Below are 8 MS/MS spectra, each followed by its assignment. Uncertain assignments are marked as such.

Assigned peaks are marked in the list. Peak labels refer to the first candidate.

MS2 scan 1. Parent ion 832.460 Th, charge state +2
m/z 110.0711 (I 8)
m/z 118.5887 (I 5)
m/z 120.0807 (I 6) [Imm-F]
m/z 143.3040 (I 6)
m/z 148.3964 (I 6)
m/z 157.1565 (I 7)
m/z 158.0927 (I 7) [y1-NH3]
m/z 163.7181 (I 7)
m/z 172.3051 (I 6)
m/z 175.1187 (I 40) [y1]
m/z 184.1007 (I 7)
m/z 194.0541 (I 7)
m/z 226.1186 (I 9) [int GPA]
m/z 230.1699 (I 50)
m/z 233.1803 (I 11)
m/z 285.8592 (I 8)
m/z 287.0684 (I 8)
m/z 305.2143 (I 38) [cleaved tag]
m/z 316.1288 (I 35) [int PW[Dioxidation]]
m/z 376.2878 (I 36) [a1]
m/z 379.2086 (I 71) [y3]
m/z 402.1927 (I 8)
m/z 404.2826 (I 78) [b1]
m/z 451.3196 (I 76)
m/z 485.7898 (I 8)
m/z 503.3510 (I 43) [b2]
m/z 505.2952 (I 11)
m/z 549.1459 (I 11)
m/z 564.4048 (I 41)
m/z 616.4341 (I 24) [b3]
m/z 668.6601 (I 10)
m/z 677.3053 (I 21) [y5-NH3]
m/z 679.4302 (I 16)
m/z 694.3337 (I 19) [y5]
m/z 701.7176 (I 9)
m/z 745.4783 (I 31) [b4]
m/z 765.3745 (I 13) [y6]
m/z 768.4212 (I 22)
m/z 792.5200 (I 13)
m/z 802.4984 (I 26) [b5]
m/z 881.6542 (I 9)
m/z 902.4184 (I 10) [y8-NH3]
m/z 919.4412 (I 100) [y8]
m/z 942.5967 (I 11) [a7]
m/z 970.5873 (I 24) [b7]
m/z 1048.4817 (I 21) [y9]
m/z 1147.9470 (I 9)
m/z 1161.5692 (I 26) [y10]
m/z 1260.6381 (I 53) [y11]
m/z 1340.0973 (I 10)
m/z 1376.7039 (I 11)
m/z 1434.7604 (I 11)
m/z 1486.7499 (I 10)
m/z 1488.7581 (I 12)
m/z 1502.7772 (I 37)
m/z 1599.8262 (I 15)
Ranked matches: {"[TMTpro]-VVLEGPAPW[Dioxidation]GFR": "90%"}
Calculated mass: 1662.9054 Da
Share of listed intensity explained: 60%
Bond coverage: 9 of 11
Protein: PDZ and LIM domain protein 7 (Pdlim7, Q3TJD7)
Measured neutral mass: 1662.905 Da

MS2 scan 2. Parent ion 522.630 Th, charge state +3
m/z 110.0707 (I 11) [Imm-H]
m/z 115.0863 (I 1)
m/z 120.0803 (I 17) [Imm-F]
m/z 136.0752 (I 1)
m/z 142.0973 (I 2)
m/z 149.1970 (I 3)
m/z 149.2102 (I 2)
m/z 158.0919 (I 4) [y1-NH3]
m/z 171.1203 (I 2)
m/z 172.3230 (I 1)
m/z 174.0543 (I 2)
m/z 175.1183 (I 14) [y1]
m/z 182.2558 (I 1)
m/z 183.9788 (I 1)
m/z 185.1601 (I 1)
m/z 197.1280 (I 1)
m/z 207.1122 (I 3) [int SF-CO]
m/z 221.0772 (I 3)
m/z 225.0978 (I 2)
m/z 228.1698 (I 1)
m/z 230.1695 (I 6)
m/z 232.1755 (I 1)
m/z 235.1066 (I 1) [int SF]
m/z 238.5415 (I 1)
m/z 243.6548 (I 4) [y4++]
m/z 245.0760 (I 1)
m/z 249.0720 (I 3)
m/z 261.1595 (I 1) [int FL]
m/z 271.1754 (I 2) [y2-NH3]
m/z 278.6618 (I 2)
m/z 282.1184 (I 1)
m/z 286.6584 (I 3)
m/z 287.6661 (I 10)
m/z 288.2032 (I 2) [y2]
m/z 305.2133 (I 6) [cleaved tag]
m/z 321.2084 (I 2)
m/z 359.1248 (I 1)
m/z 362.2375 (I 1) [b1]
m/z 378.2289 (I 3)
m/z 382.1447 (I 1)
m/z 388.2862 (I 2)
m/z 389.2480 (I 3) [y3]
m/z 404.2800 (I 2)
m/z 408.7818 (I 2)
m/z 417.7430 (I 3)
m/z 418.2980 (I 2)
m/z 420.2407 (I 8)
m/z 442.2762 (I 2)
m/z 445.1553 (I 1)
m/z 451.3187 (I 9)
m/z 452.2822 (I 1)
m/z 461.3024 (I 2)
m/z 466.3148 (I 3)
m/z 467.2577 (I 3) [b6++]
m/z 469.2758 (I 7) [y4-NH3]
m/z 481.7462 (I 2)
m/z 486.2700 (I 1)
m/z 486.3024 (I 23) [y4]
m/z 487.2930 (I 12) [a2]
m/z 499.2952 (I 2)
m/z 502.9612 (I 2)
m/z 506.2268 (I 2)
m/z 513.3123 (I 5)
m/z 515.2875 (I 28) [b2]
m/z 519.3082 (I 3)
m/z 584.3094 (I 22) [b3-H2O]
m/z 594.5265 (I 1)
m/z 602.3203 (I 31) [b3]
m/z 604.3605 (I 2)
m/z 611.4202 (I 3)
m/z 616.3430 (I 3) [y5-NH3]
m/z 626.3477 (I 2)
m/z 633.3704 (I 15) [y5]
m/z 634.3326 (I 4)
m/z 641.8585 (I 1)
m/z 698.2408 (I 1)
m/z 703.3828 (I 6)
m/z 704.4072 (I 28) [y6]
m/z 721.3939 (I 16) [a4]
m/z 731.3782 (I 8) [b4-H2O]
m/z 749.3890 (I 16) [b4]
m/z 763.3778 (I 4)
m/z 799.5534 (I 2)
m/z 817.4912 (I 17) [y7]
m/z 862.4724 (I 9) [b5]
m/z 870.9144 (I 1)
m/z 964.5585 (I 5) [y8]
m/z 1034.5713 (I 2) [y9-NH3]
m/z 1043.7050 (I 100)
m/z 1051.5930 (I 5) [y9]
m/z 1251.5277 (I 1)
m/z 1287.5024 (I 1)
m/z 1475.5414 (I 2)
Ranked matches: {"[TMTpro]-GH[Oxidation]SFLAFPTLR": "70%", "none of these": "30%"}
Measured neutral mass: 1564.868 Da

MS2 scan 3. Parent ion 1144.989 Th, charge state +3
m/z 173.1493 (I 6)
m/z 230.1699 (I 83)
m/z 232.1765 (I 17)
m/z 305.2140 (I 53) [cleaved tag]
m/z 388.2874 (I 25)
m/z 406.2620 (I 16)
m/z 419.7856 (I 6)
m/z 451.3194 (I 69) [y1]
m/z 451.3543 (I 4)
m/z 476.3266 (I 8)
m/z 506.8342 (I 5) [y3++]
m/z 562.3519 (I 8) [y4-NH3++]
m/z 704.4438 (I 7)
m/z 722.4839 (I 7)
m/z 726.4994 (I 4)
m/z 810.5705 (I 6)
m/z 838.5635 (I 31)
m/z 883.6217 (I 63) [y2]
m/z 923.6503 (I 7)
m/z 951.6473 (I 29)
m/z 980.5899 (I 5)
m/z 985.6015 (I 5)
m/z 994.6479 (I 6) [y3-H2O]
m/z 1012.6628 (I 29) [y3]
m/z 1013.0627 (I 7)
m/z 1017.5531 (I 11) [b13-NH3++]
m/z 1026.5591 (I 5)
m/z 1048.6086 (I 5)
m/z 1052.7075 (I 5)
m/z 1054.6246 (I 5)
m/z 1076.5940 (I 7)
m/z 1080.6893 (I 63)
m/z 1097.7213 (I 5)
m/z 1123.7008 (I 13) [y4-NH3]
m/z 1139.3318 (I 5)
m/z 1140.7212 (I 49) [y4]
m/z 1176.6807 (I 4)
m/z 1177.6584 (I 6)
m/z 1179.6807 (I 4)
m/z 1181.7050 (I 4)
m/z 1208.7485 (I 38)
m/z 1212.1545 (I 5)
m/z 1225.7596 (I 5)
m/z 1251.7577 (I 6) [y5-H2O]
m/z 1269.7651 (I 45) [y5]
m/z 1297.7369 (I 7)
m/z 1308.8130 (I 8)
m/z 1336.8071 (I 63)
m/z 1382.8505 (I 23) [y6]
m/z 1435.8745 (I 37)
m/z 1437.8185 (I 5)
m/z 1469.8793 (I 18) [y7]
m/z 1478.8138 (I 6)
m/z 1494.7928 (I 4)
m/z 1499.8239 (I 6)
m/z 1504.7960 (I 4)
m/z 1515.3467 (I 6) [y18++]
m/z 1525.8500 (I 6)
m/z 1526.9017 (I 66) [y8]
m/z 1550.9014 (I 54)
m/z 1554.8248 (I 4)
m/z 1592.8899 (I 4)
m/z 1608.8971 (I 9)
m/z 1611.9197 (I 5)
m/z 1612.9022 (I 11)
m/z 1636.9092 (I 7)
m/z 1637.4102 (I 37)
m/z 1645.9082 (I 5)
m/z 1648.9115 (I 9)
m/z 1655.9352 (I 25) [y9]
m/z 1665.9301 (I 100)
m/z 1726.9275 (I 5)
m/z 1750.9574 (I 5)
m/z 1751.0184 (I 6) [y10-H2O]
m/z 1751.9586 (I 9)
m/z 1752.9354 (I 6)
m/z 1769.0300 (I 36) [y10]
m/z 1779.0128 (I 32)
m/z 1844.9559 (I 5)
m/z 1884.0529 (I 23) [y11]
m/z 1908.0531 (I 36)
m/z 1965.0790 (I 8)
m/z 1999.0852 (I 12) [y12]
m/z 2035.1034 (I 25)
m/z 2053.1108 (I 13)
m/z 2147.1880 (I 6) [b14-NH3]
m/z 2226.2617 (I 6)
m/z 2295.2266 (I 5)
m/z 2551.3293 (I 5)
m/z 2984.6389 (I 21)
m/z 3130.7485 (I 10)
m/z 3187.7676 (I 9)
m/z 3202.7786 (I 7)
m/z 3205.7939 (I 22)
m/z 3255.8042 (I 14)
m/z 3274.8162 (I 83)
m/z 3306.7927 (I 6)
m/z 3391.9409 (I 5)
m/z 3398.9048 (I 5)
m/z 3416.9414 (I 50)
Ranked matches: {"[TMTpro]-VK[TMTpro]LEQ[Deamidated]QVDDLEGSLEQEK[TMTpro]K[TMTpro]": "50%", "[TMTpro]-VK[TMTpro]LEQQ[Deamidated]VDDLEGSLEQEK[TMTpro]K[TMTpro]": "45%"}
The fragments leave the site open.
Measured neutral mass: 3431.945 Da

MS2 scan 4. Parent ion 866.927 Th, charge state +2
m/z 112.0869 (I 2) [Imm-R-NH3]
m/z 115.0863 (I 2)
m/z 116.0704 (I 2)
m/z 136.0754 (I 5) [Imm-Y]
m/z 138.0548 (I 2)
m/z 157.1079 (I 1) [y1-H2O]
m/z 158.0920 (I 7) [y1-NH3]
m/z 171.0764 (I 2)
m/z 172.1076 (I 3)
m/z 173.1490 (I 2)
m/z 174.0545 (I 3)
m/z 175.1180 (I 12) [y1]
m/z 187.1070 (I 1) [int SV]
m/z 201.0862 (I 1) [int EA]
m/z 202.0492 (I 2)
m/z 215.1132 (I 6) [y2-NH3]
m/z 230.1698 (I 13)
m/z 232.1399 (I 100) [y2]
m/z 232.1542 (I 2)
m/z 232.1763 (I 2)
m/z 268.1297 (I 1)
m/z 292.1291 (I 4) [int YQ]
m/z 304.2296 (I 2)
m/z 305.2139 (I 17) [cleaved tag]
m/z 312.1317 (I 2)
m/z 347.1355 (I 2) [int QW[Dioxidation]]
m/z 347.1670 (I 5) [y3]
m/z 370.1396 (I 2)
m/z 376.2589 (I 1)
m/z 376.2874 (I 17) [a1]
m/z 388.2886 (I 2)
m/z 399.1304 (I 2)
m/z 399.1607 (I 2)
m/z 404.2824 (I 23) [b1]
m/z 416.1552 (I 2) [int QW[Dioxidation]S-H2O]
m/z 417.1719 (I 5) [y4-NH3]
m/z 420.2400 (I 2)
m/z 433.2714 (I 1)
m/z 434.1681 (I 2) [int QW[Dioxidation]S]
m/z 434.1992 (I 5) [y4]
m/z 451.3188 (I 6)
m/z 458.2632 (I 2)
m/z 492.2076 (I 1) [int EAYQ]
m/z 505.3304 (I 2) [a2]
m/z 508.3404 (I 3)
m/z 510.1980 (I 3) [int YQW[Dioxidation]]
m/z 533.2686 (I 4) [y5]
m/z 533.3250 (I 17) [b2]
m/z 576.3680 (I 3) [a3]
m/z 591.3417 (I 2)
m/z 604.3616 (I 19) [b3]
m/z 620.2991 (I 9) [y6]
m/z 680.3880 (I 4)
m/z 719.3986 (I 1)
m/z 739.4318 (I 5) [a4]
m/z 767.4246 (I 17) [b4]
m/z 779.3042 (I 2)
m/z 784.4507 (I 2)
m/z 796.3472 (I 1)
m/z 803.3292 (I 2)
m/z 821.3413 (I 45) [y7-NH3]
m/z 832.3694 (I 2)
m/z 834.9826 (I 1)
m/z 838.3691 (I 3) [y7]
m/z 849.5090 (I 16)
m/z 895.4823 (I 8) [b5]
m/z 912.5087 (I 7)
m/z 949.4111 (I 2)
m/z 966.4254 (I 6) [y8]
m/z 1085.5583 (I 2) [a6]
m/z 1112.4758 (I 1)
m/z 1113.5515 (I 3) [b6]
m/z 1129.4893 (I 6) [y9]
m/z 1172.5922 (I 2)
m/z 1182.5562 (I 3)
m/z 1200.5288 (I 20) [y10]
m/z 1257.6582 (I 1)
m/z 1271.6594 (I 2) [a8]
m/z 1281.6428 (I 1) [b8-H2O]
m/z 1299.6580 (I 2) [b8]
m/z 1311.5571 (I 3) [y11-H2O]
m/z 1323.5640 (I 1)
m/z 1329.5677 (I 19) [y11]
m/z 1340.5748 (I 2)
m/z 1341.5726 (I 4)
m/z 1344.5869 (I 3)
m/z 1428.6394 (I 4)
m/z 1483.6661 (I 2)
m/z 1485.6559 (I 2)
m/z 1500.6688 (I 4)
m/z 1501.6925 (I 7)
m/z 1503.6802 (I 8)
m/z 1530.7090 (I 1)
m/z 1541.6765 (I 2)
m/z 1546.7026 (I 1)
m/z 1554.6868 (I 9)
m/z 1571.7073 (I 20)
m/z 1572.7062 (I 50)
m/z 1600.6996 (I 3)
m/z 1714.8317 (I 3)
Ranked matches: {"[TMTpro]-VEAYQW[Dioxidation]SVSDGR": "90%"}
Calculated mass: 1731.8389 Da
Share of listed intensity explained: 64%
Bond coverage: 11 of 11
Protein: Phospholipase A-2-activating protein (Plaa, P27612)
Measured neutral mass: 1731.839 Da

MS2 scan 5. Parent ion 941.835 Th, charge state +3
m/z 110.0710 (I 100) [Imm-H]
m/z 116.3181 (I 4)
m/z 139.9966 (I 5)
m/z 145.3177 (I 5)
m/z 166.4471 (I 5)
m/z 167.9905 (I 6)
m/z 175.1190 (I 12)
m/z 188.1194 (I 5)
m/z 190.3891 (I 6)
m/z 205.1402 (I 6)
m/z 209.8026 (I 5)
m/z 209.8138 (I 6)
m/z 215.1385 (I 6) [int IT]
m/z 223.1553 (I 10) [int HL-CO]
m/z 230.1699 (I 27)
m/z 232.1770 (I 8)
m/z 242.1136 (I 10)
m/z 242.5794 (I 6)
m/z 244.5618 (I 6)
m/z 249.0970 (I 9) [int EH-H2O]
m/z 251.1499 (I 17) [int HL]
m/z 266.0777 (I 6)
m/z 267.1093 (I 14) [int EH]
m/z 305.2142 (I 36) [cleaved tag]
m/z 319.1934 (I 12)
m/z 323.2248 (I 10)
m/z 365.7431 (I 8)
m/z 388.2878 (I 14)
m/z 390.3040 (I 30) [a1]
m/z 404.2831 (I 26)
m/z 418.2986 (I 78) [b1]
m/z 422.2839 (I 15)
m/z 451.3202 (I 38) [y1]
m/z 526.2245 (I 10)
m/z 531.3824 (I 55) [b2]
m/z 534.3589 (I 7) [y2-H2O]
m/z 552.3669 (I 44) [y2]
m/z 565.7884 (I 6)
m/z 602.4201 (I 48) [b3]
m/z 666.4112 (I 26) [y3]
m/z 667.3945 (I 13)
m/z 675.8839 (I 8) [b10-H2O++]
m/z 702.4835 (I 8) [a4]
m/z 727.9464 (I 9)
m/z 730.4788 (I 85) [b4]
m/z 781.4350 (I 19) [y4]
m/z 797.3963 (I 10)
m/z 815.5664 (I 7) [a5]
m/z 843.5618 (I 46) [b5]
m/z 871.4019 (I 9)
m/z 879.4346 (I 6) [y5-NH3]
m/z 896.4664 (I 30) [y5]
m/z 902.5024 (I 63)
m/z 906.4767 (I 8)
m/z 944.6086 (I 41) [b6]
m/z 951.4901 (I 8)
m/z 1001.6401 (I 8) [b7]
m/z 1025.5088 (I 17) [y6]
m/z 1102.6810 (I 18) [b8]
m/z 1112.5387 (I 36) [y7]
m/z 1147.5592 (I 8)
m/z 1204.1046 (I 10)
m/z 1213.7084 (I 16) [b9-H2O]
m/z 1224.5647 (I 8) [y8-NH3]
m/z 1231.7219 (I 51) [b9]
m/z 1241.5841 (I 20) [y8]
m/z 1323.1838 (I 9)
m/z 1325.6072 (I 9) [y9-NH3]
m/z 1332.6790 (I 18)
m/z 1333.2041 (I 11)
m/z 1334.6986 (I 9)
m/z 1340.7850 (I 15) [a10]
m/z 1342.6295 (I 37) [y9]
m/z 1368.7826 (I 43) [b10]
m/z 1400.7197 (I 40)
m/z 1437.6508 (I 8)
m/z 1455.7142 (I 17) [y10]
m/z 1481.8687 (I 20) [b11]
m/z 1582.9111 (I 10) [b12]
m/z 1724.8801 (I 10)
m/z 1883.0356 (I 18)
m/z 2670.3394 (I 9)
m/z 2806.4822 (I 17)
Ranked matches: {"[TMTpro]-ILAQITGTEHLTESEN[Deamidated]DNTK[TMTpro]": "65%", "[TMTpro]-ILAQITGTEHLTESENDN[Deamidated]TK[TMTpro]": "35%"}
The fragments leave the site open.
Protein: PDZ and LIM domain protein 5 (Pdlim5, Q8CI51)
Measured neutral mass: 2822.483 Da

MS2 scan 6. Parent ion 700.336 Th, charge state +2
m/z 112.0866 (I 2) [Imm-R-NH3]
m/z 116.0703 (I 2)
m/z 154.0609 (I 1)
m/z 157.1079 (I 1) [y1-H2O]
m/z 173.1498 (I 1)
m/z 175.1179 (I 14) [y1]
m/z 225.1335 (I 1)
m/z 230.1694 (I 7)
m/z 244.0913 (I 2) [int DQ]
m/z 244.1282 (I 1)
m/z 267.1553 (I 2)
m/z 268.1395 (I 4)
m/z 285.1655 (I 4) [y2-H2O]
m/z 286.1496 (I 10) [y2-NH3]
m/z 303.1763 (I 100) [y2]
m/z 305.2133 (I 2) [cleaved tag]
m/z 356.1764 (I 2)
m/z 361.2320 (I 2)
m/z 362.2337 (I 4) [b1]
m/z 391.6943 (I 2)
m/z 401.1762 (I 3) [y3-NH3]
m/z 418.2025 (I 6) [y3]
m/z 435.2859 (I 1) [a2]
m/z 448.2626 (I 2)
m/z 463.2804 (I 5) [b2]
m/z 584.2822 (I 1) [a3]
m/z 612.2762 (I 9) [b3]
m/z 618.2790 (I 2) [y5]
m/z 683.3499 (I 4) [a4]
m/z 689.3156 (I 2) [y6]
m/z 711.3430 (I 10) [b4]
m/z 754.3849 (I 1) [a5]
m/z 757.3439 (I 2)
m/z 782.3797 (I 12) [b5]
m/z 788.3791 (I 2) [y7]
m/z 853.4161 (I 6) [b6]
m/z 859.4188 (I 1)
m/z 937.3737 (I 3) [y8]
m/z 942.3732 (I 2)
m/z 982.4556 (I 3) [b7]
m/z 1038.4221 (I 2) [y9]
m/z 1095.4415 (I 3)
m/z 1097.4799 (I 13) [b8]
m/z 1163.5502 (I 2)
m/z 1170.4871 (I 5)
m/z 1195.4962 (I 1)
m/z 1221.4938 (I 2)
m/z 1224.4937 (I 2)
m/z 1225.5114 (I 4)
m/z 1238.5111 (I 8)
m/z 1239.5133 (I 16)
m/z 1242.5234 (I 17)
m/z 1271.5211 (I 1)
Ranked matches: {"[+304.2071]-GTC[+45.9877]VAAEDQR": "90%"}
Protein: Nidogen-1 (Nid1, P10493)
Measured neutral mass: 1398.657 Da

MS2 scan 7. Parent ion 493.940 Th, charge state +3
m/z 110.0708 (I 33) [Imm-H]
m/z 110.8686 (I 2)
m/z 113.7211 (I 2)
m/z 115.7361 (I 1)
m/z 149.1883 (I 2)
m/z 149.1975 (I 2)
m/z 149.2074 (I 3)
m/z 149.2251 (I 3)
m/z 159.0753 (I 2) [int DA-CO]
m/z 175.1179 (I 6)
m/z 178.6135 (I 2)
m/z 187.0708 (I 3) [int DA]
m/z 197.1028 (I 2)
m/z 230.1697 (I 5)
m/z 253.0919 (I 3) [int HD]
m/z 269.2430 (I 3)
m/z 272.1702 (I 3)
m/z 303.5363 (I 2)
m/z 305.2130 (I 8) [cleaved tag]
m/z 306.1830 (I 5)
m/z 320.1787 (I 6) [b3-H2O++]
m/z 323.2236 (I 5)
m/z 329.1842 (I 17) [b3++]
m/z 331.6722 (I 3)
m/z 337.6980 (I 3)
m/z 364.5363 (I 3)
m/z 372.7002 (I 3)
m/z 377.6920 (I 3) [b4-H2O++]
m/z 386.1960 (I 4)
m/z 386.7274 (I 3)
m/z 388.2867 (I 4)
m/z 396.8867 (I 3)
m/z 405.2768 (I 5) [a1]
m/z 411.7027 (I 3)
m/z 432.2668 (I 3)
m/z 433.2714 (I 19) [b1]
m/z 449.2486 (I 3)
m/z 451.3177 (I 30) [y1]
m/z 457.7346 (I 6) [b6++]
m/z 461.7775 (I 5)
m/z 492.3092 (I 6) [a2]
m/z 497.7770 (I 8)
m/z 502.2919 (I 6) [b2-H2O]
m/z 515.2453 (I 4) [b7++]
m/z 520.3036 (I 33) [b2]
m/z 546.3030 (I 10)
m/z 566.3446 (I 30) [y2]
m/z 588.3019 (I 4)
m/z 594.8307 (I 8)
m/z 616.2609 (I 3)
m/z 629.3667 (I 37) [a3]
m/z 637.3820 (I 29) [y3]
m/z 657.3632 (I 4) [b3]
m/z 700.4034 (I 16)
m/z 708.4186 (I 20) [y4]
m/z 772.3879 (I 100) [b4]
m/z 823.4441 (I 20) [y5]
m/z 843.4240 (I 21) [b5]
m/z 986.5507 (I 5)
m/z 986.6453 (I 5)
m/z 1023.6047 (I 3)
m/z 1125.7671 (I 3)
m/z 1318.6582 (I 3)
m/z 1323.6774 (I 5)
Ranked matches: {"[TMTpro]-QSHDAADK[TMTpro]": "99%"}
Calculated mass: 1478.7975 Da
Share of listed intensity explained: 73%
Bond coverage: 7 of 7
Protein: Heterogeneous nuclear ribonucleoprotein A0 (Hnrnpa0, Q9CX86)
Measured neutral mass: 1478.798 Da

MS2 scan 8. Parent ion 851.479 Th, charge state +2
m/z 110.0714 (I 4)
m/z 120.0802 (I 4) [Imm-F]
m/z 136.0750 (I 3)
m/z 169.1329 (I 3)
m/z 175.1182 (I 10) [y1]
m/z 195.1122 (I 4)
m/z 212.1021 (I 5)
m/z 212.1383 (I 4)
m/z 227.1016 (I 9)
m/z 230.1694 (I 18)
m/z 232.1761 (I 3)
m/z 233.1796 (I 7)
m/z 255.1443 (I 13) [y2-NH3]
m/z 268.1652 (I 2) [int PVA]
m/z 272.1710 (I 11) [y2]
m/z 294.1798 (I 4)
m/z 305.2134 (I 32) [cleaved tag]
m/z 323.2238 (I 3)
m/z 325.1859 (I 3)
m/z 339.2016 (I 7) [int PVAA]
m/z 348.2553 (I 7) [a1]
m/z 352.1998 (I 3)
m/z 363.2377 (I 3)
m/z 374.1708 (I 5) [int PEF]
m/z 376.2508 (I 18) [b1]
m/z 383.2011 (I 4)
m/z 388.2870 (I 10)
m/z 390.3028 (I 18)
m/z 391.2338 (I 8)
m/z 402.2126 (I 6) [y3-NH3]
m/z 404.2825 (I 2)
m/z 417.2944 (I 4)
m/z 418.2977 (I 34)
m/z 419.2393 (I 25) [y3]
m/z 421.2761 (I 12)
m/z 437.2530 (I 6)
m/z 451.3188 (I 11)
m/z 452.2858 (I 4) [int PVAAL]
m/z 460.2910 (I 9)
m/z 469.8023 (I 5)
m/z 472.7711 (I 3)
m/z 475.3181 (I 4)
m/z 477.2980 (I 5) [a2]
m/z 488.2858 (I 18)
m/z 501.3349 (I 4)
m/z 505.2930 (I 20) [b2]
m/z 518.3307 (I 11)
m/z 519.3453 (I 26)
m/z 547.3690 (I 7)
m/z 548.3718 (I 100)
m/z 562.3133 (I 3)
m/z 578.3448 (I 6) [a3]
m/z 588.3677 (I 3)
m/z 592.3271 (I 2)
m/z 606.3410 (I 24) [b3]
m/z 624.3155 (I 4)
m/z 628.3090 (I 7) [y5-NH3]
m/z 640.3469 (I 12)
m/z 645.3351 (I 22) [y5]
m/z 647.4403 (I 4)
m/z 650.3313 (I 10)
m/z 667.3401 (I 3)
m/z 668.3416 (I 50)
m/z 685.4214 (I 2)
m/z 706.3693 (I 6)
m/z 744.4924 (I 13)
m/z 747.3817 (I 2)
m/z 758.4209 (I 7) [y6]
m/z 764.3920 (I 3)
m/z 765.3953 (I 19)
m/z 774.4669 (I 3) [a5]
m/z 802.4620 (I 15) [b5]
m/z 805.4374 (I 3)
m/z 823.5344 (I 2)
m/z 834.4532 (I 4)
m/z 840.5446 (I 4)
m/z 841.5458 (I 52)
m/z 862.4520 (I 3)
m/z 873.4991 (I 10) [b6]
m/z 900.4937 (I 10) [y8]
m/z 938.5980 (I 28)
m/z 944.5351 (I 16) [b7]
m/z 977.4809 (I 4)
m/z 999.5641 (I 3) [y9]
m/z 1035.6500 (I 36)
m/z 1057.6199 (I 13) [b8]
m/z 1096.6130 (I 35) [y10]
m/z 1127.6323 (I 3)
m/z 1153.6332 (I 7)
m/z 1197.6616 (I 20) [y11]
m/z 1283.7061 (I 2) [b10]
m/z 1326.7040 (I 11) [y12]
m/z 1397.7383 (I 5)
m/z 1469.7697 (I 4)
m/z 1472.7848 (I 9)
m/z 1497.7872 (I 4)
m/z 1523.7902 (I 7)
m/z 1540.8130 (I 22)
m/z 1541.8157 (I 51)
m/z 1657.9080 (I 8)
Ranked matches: {"[TMTpro]-AETPVAALPEFPR": "99%"}
Calculated mass: 1700.9422 Da
Share of listed intensity explained: 33%
Bond coverage: 11 of 12
Protein: Tensin-1 (Tns1, E9Q0S6)
Measured neutral mass: 1700.943 Da

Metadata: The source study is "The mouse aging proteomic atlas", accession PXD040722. The sample was sourced from Mus musculus. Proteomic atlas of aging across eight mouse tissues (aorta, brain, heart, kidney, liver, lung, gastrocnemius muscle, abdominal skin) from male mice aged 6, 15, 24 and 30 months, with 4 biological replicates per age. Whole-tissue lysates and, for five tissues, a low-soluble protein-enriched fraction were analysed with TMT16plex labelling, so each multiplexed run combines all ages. Proteins were subjected to digestion with trypsin. MS used: Orbitrap Fusion Lumos.